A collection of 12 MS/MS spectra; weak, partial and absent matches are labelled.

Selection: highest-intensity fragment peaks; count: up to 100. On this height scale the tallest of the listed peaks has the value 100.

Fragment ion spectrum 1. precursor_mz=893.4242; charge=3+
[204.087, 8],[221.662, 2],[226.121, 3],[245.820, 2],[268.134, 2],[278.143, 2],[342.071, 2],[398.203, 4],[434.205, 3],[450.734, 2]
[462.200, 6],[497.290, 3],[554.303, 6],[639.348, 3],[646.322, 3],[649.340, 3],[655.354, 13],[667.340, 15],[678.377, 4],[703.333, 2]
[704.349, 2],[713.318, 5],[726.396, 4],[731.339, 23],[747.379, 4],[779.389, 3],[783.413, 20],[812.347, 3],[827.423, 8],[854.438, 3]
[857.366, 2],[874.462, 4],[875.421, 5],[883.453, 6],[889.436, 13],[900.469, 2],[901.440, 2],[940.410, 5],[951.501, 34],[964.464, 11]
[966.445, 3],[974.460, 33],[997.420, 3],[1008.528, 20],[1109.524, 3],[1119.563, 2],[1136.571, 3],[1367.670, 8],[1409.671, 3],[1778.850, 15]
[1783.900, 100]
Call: GLSGM(+15.99)P(+15.99)GVP(+15.99)GPP(+15.99)GTSGEQGPAGATGPAGPR
Conf.: long shot, 35%
Explained peaks: 497.29 y5, 554.30 y6, 655.35 y7, 726.40 y8, 783.41 y9, 854.44 y10, 951.50 y11, 1008.53 y12, 1136.57 y13, 1409.67 y16, 889.44 y20^2+, 974.46 y22^2+, 462.20 b5, 731.34 b8, 1119.56 y13-17, 398.20 b5-64, 667.34 b8-64, 713.32 b8-18, 434.21 a5, 226.12 int(GPA)

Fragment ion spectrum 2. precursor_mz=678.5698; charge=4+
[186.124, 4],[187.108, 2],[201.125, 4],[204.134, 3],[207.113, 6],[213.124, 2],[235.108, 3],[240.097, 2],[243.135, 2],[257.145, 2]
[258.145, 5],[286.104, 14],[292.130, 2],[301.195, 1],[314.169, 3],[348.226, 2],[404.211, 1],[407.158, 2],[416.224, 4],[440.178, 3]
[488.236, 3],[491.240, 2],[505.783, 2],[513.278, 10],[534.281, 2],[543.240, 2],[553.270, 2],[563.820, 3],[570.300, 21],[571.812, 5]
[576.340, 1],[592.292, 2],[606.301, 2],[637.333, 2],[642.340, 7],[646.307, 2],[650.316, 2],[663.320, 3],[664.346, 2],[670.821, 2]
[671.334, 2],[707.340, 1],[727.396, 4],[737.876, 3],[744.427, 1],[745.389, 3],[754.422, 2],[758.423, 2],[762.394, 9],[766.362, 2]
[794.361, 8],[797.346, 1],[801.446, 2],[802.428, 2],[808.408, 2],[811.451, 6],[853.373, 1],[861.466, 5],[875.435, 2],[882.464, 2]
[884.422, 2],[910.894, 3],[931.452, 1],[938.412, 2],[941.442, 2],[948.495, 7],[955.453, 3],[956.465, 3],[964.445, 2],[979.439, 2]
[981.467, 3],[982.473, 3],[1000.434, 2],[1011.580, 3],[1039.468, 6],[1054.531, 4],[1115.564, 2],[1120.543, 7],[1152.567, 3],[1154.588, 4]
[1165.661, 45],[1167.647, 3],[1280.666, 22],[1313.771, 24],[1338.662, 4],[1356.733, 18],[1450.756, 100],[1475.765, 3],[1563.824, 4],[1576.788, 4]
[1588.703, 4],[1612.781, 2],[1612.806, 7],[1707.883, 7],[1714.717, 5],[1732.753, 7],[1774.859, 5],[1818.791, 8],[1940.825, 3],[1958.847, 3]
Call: GHP(+15.99)GLQGMP(+15.99)GPNGPSGDSGPAGIAGPSGPR
Conf.: long shot, 35%
Explained peaks: 416.22 y4, 513.28 y5, 257.15 y5^2+, 570.30 y6, 754.42 y8, 811.45 y9, 882.46 y10, 606.30 b6, 663.32 b7, 794.36 b8, 964.45 b10, 1588.70 b17, 1732.75 b19, 979.44 b22^2+, 553.27 y6-17, 646.31 b7-17, 1714.72 b19-18, 1940.83 b22-17

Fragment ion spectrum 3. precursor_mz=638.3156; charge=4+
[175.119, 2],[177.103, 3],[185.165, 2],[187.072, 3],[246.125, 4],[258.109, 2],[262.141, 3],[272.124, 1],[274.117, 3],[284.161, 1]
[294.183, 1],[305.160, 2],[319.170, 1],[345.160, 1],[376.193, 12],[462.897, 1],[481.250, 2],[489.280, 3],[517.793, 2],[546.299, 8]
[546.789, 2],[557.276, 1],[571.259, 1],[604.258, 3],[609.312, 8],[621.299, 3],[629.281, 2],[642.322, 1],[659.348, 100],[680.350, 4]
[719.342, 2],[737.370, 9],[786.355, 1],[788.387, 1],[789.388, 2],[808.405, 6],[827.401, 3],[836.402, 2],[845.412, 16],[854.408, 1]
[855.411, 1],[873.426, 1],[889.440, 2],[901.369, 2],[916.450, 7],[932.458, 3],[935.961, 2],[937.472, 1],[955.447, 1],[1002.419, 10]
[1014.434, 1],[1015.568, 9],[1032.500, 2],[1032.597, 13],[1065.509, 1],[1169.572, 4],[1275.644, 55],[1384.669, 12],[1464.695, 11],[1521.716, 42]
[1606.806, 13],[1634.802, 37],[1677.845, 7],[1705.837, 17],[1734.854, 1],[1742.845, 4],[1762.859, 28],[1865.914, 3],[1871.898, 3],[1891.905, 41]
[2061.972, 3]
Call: RGPP(+15.99)GQAGAAGRP(+15.99)GSDGLAGEP(+15.99)GIGGSR
Conf.: likely, 65%
Explained peaks: 175.12 y1, 319.17 y3, 376.19 y4, 489.28 y5, 546.30 y6, 659.35 y7, 788.39 y8, 845.41 y9, 916.45 y10, 836.40 y18^2+, 1742.85 y19, 935.96 y21^2+, 481.25 b5, 609.31 b6, 305.16 b6^2+, 680.35 b7, 737.37 b8, 808.41 b9, 546.79 b12^2+, 1464.70 b16, 1521.72 b17, 1634.80 b18, 1705.84 b19, 1762.86 b20, 1891.91 b21, 2061.97 b23, 642.32 y7-17, 827.40 y9-18, 873.43 b20-17^2+, 1606.81 a18, 1677.85 a19, 1734.85 a20, 187.07 int(GE), 258.11 int(P(+15.99)GS), 284.16 int(P(+15.99)GI)

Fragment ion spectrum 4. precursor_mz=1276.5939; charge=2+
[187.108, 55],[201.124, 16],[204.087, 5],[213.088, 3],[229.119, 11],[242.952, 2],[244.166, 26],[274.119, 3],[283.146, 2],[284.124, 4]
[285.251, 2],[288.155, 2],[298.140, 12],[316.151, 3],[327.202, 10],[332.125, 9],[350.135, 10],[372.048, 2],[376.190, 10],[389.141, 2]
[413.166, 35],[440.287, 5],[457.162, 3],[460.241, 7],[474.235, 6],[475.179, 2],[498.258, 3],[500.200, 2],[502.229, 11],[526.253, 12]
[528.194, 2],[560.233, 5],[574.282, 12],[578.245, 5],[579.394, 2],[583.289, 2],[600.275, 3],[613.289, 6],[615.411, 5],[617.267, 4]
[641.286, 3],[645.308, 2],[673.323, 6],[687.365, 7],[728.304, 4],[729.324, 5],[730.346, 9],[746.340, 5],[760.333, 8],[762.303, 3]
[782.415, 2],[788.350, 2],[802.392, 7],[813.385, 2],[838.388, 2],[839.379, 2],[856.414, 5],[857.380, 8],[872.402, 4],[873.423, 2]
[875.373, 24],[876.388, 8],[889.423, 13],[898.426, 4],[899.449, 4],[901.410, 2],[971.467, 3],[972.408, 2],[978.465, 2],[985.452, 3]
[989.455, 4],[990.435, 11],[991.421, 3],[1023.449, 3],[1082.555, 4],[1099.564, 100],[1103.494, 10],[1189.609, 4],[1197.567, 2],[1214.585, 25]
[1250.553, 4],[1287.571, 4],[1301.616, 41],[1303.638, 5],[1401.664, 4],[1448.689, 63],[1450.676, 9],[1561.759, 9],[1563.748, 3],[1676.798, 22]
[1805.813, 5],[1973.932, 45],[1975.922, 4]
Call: DIFSDPAEDIFSDPLSDINSEPK picked at isotope +1
Conf.: near certain, 99%
Explained peaks: 244.17 y2, 460.24 y4, 574.28 y5, 687.37 y6, 802.39 y7, 889.42 y8, 1099.56 y10, 1214.59 y11, 1301.62 y12, 1448.69 y13, 1561.76 y14, 1676.80 y15, 1805.81 y16, 1973.93 y18, 229.12 b2, 376.19 b3, 578.25 b5, 746.34 b7, 875.37 b8, 1103.49 b10, 1250.55 b11, 872.40 y8-17, 1197.57 y11-17, 978.47 y18-18^2+, 560.23 b5-18, 857.38 b8-18, 972.41 b9-18, 201.12 a2, 213.09 int(DP), 284.12 int(DPA), 298.14 int(PAE), 316.15 int(LSD), 332.13 int(FSD-18), 350.14 int(FSD), 413.17 int(DPAE), 526.25 int(PAEDI)

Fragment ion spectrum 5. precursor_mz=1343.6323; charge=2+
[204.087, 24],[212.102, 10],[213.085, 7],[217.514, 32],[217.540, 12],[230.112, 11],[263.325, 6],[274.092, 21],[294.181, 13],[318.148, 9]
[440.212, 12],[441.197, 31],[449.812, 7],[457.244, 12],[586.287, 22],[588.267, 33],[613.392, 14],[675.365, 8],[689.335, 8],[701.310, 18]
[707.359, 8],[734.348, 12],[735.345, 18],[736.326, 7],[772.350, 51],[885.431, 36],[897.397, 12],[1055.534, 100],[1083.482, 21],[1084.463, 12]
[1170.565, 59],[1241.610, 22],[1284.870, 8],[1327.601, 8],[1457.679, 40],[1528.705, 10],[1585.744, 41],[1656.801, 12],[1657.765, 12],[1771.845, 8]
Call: QTLDFFYNAGASEAN(+0.98)GIIADEYFK picked at isotope +1
Conf.: very likely, 90%
Explained peaks: 294.18 y2, 457.24 y3, 586.29 y4, 701.31 y5, 772.35 y6, 885.43 y7, 1055.53 y9, 1170.57 y10, 1241.61 y11, 1457.68 y13, 1528.71 y14, 1585.74 y15, 1656.80 y16, 230.11 b2, 212.10 b2-18, 213.09 b2-17, 440.21 b4-18, 441.20 b4-17, 588.27 b5-17, 734.35 b6-18, 735.35 b6-17, 897.40 b7-18, 1083.48 b9-17

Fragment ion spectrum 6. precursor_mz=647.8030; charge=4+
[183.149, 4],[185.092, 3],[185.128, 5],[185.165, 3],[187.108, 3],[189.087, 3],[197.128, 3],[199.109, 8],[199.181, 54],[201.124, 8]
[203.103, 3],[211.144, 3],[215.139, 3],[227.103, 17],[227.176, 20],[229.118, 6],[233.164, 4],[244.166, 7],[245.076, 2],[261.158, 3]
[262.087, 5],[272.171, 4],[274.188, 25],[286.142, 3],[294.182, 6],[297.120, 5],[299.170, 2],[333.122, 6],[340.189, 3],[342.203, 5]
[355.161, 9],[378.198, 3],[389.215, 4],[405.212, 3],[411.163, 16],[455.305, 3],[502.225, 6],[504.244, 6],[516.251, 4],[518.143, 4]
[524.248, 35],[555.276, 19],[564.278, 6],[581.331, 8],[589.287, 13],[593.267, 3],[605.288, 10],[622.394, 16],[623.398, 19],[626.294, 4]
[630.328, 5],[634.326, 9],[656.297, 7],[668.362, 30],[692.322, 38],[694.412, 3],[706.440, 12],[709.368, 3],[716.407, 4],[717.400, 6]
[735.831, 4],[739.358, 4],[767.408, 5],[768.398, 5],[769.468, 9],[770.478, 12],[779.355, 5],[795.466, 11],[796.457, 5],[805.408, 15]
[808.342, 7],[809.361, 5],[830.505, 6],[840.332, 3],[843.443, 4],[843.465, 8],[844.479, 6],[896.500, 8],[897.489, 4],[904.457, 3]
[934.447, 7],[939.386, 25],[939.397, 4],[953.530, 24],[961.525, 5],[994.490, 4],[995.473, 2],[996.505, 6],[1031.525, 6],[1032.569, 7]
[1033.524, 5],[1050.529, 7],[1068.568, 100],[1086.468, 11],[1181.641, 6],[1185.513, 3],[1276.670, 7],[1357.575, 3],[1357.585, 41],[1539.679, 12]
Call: DTSN(+0.98)HFHVFVGDLSPEISTDDVR
Conf.: very likely, 90%
Explained peaks: 274.19 y2, 389.22 y3, 504.24 y4, 605.29 y5, 692.32 y6, 805.41 y7, 934.45 y8, 516.25 y9^2+, 840.33 b7, 939.40 b8, 1086.47 b9, 593.27 b10^2+, 1357.59 b12, 735.83 b13^2+, 779.36 b14^2+, 1539.68 b14-18, 189.09 a2, 286.14 int(GDL), 340.19 int(PEI)

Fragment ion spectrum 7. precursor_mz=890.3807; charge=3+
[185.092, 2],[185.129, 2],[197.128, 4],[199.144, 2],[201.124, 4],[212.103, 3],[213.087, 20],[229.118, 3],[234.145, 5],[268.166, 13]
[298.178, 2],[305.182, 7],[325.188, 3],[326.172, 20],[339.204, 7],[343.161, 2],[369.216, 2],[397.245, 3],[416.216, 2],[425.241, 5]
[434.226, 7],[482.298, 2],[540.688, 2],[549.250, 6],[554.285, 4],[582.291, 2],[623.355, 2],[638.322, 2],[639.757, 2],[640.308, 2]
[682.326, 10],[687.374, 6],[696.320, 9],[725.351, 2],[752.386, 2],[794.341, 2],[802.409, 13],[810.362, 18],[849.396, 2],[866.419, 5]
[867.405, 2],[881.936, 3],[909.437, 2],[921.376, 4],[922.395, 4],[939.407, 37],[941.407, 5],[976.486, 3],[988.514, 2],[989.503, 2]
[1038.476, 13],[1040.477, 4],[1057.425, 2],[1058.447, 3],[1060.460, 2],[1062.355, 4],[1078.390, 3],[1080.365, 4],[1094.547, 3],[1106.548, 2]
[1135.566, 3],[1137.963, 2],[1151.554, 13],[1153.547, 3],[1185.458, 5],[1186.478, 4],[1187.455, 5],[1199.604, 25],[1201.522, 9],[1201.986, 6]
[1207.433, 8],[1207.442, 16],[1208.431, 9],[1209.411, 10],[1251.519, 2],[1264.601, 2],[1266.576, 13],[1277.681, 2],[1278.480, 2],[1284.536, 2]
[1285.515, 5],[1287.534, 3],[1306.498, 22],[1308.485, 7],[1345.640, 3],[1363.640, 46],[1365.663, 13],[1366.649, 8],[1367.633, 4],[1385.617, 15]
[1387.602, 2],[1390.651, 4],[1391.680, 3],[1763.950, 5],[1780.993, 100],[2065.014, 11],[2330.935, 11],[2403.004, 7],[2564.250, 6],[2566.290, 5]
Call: APVAGGEEDDDEVPDLVENFDEASK plus a sodium ion in place of a proton (+21.982 Da), site not determined
Conf.: very likely, 90%
Explained peaks: 234.15 y2, 305.18 y3, 434.23 y4, 549.25 y5, 696.32 y6, 810.36 y7, 939.41 y8, 1038.48 y9, 1151.55 y10, 1266.58 y11, 1363.64 y12, 682.33 y12^2+, 922.40 y16^2+, 2330.94 y21, 268.17 b3, 339.20 b4, 582.29 b7, 1078.39 b11, 1207.43 b12, 1306.50 b13, 416.22 y4-18, 1345.64 y12-18, 325.19 int(PVAG), 326.17 int(EVP), 343.16 int(VEN), 425.24 int(VPDL), 554.29 int(PDLVE), 1208.43 b12 isotope

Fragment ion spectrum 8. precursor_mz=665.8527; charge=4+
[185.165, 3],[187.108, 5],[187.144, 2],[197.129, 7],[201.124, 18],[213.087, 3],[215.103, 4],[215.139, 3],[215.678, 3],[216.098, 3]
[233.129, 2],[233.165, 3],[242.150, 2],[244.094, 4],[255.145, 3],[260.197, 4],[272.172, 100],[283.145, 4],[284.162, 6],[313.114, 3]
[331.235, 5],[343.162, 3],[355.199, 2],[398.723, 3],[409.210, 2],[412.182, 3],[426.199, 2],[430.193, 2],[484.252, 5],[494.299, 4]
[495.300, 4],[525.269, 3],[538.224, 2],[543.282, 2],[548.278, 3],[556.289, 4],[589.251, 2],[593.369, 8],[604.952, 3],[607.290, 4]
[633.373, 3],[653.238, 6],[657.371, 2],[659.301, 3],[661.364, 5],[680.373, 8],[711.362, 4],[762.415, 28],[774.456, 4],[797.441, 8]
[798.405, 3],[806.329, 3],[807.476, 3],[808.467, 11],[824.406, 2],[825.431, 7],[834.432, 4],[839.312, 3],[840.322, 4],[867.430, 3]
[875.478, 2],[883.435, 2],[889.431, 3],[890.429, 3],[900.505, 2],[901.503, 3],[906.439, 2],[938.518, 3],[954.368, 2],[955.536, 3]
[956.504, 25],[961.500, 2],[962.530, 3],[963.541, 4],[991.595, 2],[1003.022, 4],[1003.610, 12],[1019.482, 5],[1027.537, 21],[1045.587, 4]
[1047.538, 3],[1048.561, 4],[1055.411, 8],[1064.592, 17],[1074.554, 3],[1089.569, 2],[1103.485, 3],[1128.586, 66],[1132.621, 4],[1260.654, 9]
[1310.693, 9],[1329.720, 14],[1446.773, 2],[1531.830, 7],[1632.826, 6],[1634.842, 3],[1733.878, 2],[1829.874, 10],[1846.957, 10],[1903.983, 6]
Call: VDQSILTGESVSVIK(+57.02)HTEPVPDPR
Conf.: long shot, 30%
Other candidates: VDQSILTGESVSVIKH(+57.02)TEPVPDPR [long shot, 5%]
Same sequence; the site is what is uncertain.
Explained peaks (top candidate): 272.17 y2, 484.25 y4, 680.37 y6, 1531.83 y13, 1846.96 y16, 1903.98 y17, 1003.02 y18^2+, 215.10 b2, 343.16 b3, 430.19 b4, 543.28 b5, 255.15 y2-17, 412.18 b4-18, 525.27 b5-18, 187.11 a2, 409.21 int(PVPD)

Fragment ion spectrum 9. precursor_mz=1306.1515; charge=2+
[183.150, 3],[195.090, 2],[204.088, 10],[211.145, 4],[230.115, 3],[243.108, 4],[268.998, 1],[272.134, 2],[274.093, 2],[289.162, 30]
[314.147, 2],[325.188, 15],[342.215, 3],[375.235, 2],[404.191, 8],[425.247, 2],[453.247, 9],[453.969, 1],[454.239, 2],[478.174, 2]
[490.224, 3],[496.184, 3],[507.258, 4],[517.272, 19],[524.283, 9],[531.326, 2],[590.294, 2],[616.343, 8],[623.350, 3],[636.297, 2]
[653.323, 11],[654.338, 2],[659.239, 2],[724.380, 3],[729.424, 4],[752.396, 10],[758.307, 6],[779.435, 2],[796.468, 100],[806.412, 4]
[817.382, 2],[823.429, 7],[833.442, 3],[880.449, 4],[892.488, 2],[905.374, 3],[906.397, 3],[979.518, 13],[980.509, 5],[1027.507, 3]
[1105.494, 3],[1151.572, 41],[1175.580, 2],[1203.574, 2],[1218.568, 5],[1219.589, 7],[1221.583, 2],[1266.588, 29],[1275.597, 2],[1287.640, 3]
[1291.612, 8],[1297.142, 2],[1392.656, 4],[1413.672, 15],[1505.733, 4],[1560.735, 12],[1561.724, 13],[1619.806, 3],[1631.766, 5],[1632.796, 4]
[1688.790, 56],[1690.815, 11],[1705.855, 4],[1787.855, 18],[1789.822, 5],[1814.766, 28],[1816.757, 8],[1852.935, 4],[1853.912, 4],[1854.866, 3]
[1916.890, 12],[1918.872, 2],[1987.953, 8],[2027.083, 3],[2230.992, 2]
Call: AVPLNQAEVGAFFN(+0.98)GDSYLVLDNR picked at isotope +1
Conf.: very likely, 90%
Explained peaks: 289.16 y2, 404.19 y3, 517.27 y4, 616.34 y5, 729.42 y6, 892.49 y7, 1151.57 y10, 1266.59 y11, 1413.67 y12, 1560.74 y13, 1688.79 y15, 1787.86 y16, 1916.89 y17, 1987.95 y18, 623.35 b6, 823.43 b8, 979.52 b10, 1631.77 b16, 272.13 y2-17, 806.41 b8-17, 1297.14 prec-17^2+, 183.15 int(PL-28), 211.15 int(PL), 243.11 int(NQ), 314.15 int(NQA), 325.19 int(PLN), 453.25 int(PLNQ), 524.28 int(PLNQA), 653.32 int(PLNQAE)

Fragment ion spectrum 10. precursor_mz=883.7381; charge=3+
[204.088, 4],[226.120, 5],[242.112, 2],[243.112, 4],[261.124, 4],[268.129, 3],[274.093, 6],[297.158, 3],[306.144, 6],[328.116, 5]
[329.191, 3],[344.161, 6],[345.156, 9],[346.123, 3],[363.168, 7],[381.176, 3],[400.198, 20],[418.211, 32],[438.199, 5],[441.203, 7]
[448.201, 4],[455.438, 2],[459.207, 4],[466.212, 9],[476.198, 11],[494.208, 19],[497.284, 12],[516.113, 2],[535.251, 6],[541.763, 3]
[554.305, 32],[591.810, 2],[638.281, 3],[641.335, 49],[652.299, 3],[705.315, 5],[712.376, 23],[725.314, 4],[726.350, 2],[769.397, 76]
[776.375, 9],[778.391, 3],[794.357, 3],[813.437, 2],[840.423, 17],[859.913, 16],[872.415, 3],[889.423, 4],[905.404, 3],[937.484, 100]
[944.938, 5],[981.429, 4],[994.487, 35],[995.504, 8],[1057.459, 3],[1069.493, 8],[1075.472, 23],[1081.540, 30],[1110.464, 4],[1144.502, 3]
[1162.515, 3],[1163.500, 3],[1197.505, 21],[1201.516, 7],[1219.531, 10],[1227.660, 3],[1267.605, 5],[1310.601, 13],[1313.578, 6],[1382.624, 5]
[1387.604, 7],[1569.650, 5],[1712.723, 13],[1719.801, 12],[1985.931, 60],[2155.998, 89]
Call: GFTGMP(+15.99)GPP(+15.99)GPP(+15.99)GPSGESGPAGASGPAGPR
Conf.: likely, 65%
Explained peaks: 329.19 y3, 497.28 y5, 554.31 y6, 641.34 y7, 712.38 y8, 769.40 y9, 840.42 y10, 937.48 y11, 1081.54 y13, 1267.61 y15, 726.35 y17^2+, 859.91 y20^2+, 944.94 y22^2+, 1985.93 y23, 2156.00 y25, 306.14 b3, 363.17 b4, 494.21 b5, 1382.62 b15, 1712.72 b19, 1069.49 y25-18^2+, 345.16 b4-18, 476.20 b5-18, 466.21 a5, 226.12 int(GPA), 242.11 int(GPS), 268.13 int(P(+15.99)GP), 297.16 int(PAGA), 381.18 int(P(+15.99)GPP(+15.99)), 438.20 int(P(+15.99)GPP(+15.99)G), 535.25 int(P(+15.99)GPP(+15.99)GP)

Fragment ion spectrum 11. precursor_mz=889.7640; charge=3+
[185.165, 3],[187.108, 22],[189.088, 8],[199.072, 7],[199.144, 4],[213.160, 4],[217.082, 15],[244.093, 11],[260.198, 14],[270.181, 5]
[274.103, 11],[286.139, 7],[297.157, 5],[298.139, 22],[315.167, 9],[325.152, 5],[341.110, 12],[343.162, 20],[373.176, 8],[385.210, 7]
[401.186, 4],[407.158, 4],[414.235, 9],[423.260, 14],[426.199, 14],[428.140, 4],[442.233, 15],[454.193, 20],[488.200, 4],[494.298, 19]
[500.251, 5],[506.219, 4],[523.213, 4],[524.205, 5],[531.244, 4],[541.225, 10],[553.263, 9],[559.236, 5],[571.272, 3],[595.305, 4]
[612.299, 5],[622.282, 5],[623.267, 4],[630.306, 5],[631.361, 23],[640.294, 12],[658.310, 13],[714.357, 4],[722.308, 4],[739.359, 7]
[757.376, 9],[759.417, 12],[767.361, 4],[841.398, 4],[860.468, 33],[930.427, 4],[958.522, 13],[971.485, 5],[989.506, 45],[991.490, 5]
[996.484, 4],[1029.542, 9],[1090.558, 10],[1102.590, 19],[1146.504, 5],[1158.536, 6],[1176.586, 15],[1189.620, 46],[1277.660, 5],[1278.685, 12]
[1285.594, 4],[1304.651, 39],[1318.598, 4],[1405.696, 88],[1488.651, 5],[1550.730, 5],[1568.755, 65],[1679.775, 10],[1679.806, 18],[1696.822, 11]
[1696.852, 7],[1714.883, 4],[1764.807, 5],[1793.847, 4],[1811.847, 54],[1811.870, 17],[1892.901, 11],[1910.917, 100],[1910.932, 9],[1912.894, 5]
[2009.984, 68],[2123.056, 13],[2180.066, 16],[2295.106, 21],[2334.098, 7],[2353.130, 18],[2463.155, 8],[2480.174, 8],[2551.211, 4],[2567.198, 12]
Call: VSEGN(+0.98)GLVVDQYTDSLETQHAYIK
Conf.: near certain, 99%
Explained peaks: 260.20 y2, 423.26 y3, 494.30 y4, 631.36 y5, 759.42 y6, 860.47 y7, 989.51 y8, 1102.59 y9, 1189.62 y10, 1304.65 y11, 1405.70 y12, 1568.76 y13, 1696.82 y14, 1811.85 y15, 1910.92 y16, 2009.98 y17, 2123.06 y18, 2180.07 y19, 1090.56 y19^2+, 2295.11 y20, 1176.59 y21^2+, 187.11 b2, 373.18 b4, 488.20 b5, 658.31 b7, 757.38 b8, 971.49 b10, 1550.73 y13-18, 1679.81 y14-17, 1793.85 y15-18, 1892.90 y16-18, 996.48 y17-18^2+, 2334.10 y21-18, 2463.16 y22-18, 2551.21 y23-17, 298.14 b3-18, 640.29 b7-18, 739.36 b8-18, 185.17 int(LV-28), 189.09 int(SE-28), 199.07 int(SE-18), 199.14 int(VV), 213.16 int(LV), 217.08 int(SE), 244.09 int(DQ), 270.18 int(GLV), 274.10 int(SEG), 286.14 int(N(+0.98)GL), 343.16 int(VDQ), 385.21 int(N(+0.98)GLV), 407.16 int(DQY), 442.23 int(VVDQ)

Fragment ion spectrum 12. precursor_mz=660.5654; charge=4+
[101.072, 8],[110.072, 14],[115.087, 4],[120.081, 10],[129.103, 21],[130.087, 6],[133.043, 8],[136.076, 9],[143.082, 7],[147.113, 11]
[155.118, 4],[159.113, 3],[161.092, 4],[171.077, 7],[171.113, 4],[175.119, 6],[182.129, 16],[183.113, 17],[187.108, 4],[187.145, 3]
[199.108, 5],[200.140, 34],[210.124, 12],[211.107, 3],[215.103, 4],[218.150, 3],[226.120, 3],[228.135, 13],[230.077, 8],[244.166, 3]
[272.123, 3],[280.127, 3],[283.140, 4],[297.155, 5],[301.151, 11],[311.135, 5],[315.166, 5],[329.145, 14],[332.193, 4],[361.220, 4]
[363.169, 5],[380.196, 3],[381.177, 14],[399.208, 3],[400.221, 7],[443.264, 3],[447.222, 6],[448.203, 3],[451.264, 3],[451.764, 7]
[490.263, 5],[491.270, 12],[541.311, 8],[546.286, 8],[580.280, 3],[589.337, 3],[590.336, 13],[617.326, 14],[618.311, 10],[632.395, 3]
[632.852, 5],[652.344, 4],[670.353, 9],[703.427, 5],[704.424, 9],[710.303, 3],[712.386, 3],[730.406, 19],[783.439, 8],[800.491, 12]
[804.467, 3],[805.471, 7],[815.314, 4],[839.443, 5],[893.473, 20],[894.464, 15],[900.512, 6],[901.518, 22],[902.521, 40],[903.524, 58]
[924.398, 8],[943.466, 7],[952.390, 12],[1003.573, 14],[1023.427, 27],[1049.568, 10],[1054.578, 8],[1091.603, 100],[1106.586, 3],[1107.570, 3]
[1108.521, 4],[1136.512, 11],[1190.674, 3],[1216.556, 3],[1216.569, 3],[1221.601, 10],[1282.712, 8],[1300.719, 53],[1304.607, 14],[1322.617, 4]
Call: FDSHEGAAHAIVSVN(+0.98)GTC(+57.02)IEGHTVK picked at isotope +2
Conf.: very likely, 90%
Explained peaks: 147.11 y1, 541.31 y5, 670.35 y6, 783.44 y7, 943.47 y8, 315.17 y8^3+, 1216.57 y11, 952.39 b9, 1023.43 b10, 1136.51 b11, 1322.62 b13, 129.10 y1-18, 130.09 y1-17, 652.34 y6-18, 1304.61 b13-18, 924.40 a9, 1108.52 a11, 110.07 H immonium, 120.08 F immonium, 133.04 C(cam) immonium

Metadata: Species: Danio rerio. The study asks how Notch signaling affects bone regeneration after mandibular injury in zebrafish, using pharmacological Notch inhibition and conditional transgenic Notch stimulation. Proteomics of the regenerating mandible tissue was used to examine how Notch shapes the metabolic landscape of the callus. Digested with trypsin. The instrument in this experiment was Q Exactive HF. These are deconvoluted peaks, so an ion of higher charge, the precursor included, can appear at its 1+ m/z.